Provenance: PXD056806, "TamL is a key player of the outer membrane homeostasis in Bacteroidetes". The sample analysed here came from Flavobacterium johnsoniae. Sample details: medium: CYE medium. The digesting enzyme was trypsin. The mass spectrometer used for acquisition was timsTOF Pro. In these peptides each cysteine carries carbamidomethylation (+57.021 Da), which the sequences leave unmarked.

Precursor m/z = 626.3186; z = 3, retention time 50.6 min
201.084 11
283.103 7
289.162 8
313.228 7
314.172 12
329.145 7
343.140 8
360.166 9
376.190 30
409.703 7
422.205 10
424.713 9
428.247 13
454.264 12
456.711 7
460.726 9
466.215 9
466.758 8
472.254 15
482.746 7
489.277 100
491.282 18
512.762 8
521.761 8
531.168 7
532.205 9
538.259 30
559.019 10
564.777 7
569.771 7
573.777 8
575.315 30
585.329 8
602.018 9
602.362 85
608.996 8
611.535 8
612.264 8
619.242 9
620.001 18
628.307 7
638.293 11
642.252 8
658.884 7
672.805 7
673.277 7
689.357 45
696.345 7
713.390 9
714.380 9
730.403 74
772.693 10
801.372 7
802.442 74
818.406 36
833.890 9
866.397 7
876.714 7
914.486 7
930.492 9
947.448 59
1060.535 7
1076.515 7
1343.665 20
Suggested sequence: KIADFNEEQAEIISNR
Match probability: 99%
Competing matches: none found
Monoisotopic mass: 1875.9327 Da; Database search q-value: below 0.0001; Protein match: Glutamyl-tRNA reductase 1 (hemA1, A5FLE3); Species: Flavobacterium johnsoniae; Precursor neutral mass: 1875.934 Da; Order not shown by the fragments: K1-A3, N15-R16
Assignments:
289.162,y2
313.228,b3
314.172,int AEI
329.145,int EQA
376.190,y3
409.703,b7^2+
428.247,b4
472.254,y4-NH3
489.277,y4
521.761,y9-NH3^2+
538.259,b9^2+
564.777,b10-H2O^2+
573.777,b10^2+
575.315,b5
585.329,y5-NH3
602.362,y5
638.293,b11^2+
689.357,b6
713.390,y6-H2O
714.380,y6-NH3
801.372,b7-NH3
802.442,y7
818.406,b7
866.397,y15-NH3^2+
930.492,y8
947.448,b8